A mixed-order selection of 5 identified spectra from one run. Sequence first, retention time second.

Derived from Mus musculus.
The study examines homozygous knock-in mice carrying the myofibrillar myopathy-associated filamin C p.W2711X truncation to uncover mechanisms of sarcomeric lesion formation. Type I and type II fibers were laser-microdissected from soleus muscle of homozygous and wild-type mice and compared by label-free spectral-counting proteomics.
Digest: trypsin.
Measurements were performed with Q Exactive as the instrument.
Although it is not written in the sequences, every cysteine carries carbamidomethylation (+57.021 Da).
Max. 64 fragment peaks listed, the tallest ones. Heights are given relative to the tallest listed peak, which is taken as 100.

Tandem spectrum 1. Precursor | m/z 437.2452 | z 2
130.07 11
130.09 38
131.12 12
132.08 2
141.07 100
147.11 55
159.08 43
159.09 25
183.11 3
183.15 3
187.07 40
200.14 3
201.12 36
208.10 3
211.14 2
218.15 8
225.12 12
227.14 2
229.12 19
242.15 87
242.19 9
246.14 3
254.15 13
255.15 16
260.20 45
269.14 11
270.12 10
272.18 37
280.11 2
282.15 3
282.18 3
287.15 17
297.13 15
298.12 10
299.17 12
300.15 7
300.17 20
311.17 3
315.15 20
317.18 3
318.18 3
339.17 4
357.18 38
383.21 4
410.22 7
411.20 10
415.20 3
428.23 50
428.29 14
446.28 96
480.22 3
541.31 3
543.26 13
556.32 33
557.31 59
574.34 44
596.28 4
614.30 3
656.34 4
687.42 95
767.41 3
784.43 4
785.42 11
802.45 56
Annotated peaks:
- 130.09: y1-NH3
- 147.11: y1
- 159.08: a2
- 159.09: W immonium
- 187.07: b2
- 201.12: internal DL-CO
- 229.12: internal DL
- 242.15: internal LQ
- 242.19: y2-H2O
- 260.20: y2
- 272.18: internal WL-CO
- 282.15: b3-H2O
- 287.15: internal QW-CO
- 300.15: b3
- 300.17: internal WL
- 315.15: internal QW
- 357.18: internal DLQ
- 428.23: internal LQW
- 446.28: y3
- 541.31: internal LQWL
- 543.26: internal DLQW
- 556.32: y4-H2O
- 557.31: y4-NH3
- 574.34: y4
- 596.28: b5-H2O
- 614.30: b5
- 687.42: y5
- 784.43: y6-H2O
- 785.42: y6-NH3
- 802.45: y6
Proposed peptide: ADLQWLK, 99%
Elution time: 54.0 minutes

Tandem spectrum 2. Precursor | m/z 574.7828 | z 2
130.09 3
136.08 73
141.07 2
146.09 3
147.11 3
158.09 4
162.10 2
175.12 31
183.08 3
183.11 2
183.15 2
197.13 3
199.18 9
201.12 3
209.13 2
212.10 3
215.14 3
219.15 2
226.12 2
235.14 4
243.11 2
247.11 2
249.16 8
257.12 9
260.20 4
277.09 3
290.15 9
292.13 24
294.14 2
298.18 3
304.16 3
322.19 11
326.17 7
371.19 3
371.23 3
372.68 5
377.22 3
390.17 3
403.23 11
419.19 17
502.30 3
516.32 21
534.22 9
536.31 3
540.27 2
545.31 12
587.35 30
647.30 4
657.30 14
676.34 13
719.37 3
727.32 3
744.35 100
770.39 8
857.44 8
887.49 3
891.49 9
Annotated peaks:
- 136.08: Y immonium
- 158.09: y1-NH3
- 175.12: y1
- 290.15: y2
- 292.13: b3
- 326.17: internal PID
- 372.68: y6++
- 419.19: y3
- 534.22: y4
- 647.30: y5
- 727.32: y6-NH3
- 744.35: y6
- 857.44: y7
Proposed peptide: AGYIPIDEDR, 99%
Elution time: 48.2 minutes

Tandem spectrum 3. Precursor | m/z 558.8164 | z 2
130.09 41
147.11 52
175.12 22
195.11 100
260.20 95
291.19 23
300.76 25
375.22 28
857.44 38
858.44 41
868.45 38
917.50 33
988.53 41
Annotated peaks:
- 130.09: y1-NH3
- 147.11: y1
- 260.20: y2
- 375.22: y3
- 857.44: b8
- 858.44: b8 M+1
- 917.50: y8
- 988.53: y9
Proposed peptide: KANELVSDIK, 99%
Elution time: 27.4 minutes

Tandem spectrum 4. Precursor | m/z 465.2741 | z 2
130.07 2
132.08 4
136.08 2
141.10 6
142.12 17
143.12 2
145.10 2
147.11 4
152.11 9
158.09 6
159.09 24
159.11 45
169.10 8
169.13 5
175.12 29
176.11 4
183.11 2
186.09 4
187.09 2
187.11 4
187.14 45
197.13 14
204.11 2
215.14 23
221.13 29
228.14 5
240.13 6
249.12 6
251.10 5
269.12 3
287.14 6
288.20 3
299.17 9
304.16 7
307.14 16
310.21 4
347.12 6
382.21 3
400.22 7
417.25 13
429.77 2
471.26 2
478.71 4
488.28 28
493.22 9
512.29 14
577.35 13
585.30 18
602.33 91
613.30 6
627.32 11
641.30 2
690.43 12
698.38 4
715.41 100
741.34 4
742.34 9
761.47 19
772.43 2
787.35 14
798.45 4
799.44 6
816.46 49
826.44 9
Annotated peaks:
- 158.09: y1-NH3
- 175.12: y1
- 186.09: internal NA
- 187.14: a2
- 197.13: b2-H2O
- 215.14: b2
- 228.14: internal IN
- 287.14: y2-NH3
- 299.17: internal INA
- 304.16: y2
- 310.21: b3-H2O
- 400.22: y3-NH3
- 417.25: y3
- 471.26: y4-NH3
- 488.28: y4
- 585.30: y5-NH3
- 602.33: y5
- 698.38: y6-NH3
- 715.41: y6
- 798.45: y7-H2O
- 799.44: y7-NH3
- 816.46: y7
Proposed peptide: LTINALER, 99%
Elution time: 47.2 minutes

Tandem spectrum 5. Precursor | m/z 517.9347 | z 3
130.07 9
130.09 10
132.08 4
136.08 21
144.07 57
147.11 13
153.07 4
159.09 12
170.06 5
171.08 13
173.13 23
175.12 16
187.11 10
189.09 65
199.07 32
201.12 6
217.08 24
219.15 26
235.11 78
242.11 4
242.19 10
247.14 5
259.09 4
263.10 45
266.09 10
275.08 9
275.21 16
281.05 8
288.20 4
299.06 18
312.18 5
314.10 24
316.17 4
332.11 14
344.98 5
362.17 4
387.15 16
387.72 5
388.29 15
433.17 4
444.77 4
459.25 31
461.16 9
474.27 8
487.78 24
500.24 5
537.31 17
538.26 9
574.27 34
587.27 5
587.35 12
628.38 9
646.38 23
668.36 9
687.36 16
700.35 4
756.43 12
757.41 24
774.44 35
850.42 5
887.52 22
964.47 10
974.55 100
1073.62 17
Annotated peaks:
- 130.09: y1-NH3
- 147.11: y1
- 173.13: internal SL-CO
- 187.11: internal VS
- 189.09: a2
- 199.07: b2-H2O
- 201.12: internal SL
- 217.08: b2
- 219.15: internal FV-CO
- 235.11: internal DF-CO
- 242.19: internal LK
- 247.14: internal FV
- 259.09: internal EE
- 263.10: internal DF
- 275.21: y2
- 314.10: b3-H2O
- 332.11: b3
- 362.17: internal DFV
- 387.15: internal QEE
- 387.72: y6++
- 388.29: y3
- 461.16: b4-H2O
- 487.78: y8++
- 500.24: internal LQEE
- 537.31: y9++
- 646.38: y5
- 668.36: y11++
- 756.43: y6-H2O
- 757.41: y6-NH3
- 774.44: y6
- 887.52: y7
- 974.55: y8
- 1073.62: y9
Proposed peptide: DTDFVSLQEELKK, 99%
Probable co-eluting peptide: NCWQNYLDFHR [z=3] - y1 175.12, b2 275.08, y2 312.18, y3 459.25, y4 574.27, y5 687.36, y6 850.42, y7 964.47
Elution time: 59.9 minutes